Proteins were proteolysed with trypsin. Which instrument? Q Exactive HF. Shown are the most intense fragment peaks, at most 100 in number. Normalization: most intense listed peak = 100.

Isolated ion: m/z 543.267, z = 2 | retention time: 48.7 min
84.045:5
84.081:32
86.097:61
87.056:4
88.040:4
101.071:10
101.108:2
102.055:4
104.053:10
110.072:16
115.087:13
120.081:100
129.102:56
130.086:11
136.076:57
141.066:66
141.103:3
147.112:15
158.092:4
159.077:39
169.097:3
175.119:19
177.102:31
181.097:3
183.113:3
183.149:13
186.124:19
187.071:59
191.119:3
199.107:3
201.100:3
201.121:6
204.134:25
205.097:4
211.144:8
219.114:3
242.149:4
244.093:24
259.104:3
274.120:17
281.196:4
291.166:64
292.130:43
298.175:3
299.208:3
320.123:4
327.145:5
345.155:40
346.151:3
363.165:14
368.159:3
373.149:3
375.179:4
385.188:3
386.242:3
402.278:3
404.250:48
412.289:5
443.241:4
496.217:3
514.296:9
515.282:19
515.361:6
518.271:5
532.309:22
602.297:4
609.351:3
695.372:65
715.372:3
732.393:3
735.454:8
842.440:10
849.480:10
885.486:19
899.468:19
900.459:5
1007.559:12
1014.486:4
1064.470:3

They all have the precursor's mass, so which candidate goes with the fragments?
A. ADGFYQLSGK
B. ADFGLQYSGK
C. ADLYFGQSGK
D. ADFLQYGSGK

A, ADGFYQLSGK. The number of matched b and y ions is 11 for A, 7 for B, 6 for C and 6 for D.

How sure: 0.99
What each peak is: 147.112 -> y1; 204.134 -> y2; 291.166 -> y3; 404.250 -> y4; 532.309 -> y5; 695.372 -> y6; 842.440 -> y7; 899.468 -> y8; 1014.486 -> y9; 187.071 -> b2; 244.093 -> b3; 129.102 -> y1-H2O; 130.086 -> y1-NH3; 186.124 -> y2-H2O; 386.242 -> y4-H2O; 514.296 -> y5-H2O; 515.282 -> y5-NH3; 373.149 -> b4-H2O; 159.077 -> a2; 177.102 -> int GF-CO; 205.097 -> int GF; 242.149 -> int QL; 292.130 -> int YQ; 320.123 -> int DGF; 368.159 -> int GFY; 496.217 -> int GFYQ; 84.045 -> imm. Q-NH3; 84.081 -> imm. K-NH3; 86.097 -> imm. L/I; 88.040 -> imm. D; 101.071 -> imm. Q; 101.108 -> imm. K; 120.081 -> imm. F; 136.076 -> imm. Y